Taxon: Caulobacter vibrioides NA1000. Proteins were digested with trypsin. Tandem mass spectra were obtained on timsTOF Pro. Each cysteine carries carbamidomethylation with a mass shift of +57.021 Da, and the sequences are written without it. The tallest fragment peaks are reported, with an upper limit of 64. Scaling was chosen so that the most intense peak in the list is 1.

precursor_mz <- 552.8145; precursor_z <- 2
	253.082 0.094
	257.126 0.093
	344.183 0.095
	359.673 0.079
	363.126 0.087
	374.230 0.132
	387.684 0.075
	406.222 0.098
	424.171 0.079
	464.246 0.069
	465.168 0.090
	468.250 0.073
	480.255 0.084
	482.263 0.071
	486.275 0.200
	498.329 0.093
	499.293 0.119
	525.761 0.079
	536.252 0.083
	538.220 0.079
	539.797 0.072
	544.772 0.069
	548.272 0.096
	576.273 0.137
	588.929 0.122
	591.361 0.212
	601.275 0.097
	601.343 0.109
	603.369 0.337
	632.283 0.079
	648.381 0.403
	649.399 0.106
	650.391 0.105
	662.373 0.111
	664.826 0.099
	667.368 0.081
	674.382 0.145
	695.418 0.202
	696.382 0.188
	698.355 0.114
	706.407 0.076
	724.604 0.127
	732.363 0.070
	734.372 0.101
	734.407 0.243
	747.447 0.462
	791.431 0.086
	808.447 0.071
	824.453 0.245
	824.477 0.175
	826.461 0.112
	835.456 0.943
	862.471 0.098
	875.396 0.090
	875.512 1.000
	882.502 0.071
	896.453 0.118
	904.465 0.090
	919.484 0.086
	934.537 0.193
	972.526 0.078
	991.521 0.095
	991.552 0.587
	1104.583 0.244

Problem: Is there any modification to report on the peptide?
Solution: No, none to report.

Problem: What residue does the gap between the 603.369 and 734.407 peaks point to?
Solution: That is a gap of 131.038, so it matches methionine (M) (residue mass 131.040).

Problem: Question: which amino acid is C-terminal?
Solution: Residue: lysine (K).

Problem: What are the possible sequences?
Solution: LGVTMTEIIK (confidence 90%)

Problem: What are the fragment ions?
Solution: TEI internal = 344.183, y5+ = 603.369, b7+ = 732.363, y6+ = 734.407, y7+ = 835.456, y8+ = 934.537, y9+ = 991.552

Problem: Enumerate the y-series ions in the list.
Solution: y5, y6, y7, y8 and y9.

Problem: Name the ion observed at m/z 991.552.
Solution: m/z 991.552 represents y9+, namely the last 9 residues (GVTMTEIIK), charge 1+.

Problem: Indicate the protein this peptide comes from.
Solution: Flagellar motor switch protein FliN (fliN, Q03593), residues 96 to 105.